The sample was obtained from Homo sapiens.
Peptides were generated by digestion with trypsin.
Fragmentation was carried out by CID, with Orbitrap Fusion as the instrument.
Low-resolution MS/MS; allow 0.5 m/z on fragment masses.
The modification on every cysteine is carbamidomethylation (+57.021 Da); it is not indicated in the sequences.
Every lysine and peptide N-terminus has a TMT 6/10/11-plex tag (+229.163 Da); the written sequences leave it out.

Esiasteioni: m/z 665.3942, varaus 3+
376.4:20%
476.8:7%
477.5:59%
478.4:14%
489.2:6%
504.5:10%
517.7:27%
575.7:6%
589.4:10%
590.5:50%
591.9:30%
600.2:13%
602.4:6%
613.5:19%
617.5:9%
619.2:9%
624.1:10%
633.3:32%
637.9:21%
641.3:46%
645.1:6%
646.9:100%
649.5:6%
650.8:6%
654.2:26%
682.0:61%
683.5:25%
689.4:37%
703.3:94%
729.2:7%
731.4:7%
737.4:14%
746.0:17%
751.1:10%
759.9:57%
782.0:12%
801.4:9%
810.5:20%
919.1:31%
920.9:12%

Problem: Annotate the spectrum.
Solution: {"376.4": "y1", "477.5": "y2", "478.4": "y2 M+1", "517.7": "b6++", "589.4": "b8++", "590.5": "y3", "602.4": "y9++", "703.3": "b10++ or y4", "759.9": "b11++"}

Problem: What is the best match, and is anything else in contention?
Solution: LREYLEGSNLITK [0.99]

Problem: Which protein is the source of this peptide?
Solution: SLIT-ROBO Rho GTPase-activating protein 1 (SRGAP1, Q7Z6B7), residues 443 to 455.

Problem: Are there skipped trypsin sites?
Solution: The number of missed sites is 1: after R2.

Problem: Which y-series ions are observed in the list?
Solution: y1, y2, y3 and y9.